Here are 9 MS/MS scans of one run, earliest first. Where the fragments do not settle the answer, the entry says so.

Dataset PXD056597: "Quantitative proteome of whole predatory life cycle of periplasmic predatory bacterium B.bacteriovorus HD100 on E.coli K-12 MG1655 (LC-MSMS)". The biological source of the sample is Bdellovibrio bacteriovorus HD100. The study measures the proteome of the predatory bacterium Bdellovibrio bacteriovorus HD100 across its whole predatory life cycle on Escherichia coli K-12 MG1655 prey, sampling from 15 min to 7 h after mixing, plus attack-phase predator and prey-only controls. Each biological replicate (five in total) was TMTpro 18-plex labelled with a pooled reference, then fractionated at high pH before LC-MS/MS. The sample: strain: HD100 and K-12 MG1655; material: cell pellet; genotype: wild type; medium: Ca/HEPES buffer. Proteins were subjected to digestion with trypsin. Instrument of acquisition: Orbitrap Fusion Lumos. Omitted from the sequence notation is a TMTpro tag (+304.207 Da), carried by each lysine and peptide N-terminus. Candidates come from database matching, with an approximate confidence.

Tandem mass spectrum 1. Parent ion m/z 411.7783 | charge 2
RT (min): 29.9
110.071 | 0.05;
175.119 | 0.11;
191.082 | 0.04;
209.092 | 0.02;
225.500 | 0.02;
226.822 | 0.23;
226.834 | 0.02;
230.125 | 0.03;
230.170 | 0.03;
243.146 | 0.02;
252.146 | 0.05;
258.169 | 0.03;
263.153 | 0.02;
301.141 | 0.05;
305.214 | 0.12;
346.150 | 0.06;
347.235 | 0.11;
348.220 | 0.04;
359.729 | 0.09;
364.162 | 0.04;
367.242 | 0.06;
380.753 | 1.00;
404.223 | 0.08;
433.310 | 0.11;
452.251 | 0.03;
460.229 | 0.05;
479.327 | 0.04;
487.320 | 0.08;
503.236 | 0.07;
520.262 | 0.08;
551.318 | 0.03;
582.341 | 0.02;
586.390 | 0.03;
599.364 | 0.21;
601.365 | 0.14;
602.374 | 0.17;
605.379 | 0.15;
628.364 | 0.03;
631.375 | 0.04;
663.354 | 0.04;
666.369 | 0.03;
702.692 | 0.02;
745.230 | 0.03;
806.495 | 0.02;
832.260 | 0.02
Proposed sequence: none found

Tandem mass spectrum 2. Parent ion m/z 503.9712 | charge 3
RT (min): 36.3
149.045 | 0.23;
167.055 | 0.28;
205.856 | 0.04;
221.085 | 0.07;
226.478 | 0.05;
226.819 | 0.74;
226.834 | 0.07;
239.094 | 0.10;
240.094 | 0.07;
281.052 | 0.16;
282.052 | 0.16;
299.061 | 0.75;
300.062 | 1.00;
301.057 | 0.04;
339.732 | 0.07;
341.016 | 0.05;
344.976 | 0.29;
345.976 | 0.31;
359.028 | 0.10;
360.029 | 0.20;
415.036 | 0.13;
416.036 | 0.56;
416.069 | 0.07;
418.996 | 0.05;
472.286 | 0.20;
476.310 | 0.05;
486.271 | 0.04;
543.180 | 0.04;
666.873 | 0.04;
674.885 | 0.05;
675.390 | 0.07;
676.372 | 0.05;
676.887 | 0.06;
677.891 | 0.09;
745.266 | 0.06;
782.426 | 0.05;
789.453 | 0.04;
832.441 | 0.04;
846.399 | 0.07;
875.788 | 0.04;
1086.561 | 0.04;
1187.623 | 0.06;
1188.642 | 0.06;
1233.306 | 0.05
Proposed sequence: none found

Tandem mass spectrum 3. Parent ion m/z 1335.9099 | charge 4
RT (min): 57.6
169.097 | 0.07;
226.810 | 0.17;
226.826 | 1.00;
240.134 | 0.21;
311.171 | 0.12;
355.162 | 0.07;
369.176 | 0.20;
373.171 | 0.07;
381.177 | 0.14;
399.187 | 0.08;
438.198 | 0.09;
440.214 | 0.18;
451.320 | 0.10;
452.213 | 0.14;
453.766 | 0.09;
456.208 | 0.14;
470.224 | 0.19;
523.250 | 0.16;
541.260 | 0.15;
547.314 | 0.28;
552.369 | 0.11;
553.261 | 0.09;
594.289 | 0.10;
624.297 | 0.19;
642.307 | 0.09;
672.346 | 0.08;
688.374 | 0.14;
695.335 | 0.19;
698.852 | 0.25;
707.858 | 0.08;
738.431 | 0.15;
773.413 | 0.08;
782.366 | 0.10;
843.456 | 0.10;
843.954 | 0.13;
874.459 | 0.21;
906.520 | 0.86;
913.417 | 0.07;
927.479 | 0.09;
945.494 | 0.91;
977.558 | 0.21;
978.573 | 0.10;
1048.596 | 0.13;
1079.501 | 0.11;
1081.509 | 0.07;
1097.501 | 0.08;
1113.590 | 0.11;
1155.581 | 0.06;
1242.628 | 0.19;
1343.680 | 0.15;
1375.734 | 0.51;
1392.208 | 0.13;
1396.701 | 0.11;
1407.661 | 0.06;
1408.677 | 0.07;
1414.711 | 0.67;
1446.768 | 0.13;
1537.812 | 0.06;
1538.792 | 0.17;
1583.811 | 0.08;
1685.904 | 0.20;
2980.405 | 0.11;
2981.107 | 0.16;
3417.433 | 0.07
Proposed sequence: no peptide assigned

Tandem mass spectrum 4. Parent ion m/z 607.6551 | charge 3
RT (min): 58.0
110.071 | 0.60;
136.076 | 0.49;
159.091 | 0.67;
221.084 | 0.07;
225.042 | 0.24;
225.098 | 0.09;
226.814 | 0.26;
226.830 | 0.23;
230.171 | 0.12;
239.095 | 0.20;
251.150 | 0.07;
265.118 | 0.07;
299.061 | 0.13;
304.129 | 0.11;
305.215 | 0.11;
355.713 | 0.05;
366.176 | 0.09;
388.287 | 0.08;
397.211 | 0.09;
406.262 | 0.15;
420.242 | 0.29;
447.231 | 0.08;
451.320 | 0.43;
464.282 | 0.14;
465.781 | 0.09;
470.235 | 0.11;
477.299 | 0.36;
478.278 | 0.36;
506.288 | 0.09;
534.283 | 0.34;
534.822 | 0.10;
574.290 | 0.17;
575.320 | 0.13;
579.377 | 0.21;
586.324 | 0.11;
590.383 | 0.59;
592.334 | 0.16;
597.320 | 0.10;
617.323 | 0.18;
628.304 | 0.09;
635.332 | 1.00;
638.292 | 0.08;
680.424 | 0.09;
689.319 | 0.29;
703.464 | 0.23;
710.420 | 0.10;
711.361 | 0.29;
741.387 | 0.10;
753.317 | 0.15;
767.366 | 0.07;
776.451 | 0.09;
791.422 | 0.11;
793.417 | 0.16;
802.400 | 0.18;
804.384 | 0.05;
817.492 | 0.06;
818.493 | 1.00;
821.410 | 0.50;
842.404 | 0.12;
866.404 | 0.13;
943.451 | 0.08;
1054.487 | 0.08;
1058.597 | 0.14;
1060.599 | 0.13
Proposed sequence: YENMTPAMQK
Conf.: 90%
Modifications: only the fixed ones
Calculated monoisotopic mass: 1819.9458 Da
Error: -1.3 ppm
Protein match: Uncharacterized protein (Bd1584, Q6MMP2)
Organism: Bdellovibrio bacteriovorus
Peak identities: 451.32 = y1 +K, 579.38 = y2 +Q, 710.42 = y3 +M, 355.71 = y3(2+), 597.32 = b2 +YE, 711.36 = b3 +N, 842.40 = b4 +M, 943.45 = b5 +T, 136.08 = immonium Y, 305.22 = tag ion

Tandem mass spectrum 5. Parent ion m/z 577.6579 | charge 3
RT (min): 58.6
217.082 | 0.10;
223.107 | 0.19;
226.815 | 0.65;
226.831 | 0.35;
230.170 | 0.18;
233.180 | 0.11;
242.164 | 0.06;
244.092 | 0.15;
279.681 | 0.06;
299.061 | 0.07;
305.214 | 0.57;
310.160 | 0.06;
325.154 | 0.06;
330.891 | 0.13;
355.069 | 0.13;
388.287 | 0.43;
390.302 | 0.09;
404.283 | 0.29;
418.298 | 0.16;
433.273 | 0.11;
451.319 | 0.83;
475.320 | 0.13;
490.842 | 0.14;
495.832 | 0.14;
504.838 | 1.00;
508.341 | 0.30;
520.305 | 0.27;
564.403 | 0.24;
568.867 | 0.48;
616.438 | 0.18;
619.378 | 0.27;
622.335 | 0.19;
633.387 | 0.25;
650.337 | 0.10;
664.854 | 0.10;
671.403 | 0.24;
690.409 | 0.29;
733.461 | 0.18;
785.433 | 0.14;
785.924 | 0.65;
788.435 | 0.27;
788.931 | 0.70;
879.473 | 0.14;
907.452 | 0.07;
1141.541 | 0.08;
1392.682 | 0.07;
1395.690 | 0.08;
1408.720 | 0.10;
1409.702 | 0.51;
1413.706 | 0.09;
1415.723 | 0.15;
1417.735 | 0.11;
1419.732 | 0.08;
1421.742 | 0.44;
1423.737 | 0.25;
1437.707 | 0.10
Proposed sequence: LGTKQENEGF
Conf.: 90%
Modifications: only the fixed ones
Calculated monoisotopic mass: 1729.9496 Da
Error: +1.3 ppm
Protein match: Serine protease/subtilase (Bd1283, Q6MNH2)
Organism: Bdellovibrio bacteriovorus
Peak identities: 223.11 = y2 +GF, 418.30 = b1 +L, 475.32 = b2 +G, 504.84 = b4(2+) +TK, 568.87 = b5(2+) +Q, 633.39 = b6(2+) +E, 690.41 = b7(2+) +N, 495.83 = b4-18(2+), 390.30 = a1, 305.21 = tag ion

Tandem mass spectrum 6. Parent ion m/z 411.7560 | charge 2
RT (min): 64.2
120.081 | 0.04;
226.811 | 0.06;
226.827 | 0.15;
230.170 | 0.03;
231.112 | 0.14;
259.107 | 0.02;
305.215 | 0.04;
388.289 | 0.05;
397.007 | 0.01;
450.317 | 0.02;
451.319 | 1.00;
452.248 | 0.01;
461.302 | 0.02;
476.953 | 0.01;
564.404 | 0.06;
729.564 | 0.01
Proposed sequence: none found

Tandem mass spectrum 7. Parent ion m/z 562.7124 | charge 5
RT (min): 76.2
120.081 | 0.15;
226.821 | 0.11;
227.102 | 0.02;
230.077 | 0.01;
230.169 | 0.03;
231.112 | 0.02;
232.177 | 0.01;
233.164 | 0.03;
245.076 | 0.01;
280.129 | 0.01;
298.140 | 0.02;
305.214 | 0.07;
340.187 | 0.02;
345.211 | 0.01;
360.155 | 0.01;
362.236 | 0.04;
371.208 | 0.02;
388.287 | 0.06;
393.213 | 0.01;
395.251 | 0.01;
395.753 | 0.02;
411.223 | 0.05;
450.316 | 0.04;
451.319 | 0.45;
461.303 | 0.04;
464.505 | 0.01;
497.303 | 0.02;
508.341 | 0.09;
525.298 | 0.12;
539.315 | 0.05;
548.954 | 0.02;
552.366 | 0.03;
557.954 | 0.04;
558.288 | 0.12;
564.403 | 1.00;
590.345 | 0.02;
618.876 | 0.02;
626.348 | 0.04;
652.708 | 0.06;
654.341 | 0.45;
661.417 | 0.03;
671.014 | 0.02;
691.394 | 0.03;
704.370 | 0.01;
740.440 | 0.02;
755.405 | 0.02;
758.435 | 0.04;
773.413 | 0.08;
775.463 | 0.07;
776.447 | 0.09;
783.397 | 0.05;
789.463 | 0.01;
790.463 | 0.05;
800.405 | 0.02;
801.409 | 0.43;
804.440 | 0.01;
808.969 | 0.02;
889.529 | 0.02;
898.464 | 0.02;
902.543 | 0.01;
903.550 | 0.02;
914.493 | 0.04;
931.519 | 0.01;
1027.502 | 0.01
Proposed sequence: not identified

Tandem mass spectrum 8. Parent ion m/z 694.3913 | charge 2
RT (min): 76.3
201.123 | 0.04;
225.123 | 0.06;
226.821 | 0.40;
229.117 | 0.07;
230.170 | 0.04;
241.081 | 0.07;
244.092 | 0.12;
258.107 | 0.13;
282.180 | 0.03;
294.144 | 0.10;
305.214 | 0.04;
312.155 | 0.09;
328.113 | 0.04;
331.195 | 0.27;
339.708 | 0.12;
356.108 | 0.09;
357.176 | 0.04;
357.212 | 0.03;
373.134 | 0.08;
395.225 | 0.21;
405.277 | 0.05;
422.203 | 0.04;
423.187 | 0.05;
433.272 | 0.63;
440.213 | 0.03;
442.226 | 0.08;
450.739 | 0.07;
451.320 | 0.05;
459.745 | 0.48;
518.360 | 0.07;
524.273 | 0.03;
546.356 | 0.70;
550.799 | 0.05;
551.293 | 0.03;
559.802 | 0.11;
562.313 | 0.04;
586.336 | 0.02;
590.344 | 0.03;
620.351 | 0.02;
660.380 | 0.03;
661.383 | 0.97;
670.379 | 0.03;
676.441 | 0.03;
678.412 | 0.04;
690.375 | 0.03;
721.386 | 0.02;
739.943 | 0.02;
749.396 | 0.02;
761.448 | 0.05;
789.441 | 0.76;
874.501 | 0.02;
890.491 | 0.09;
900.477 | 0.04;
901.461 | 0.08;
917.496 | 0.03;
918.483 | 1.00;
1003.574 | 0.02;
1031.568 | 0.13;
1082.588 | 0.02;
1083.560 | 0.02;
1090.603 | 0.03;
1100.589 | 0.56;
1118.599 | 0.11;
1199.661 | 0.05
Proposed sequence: not identified

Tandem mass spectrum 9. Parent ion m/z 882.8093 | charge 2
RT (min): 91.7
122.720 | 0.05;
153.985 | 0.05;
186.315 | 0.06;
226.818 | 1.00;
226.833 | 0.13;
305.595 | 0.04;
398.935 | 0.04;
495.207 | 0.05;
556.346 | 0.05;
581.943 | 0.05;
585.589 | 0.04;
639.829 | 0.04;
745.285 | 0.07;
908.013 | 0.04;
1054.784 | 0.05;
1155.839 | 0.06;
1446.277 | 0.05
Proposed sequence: unassigned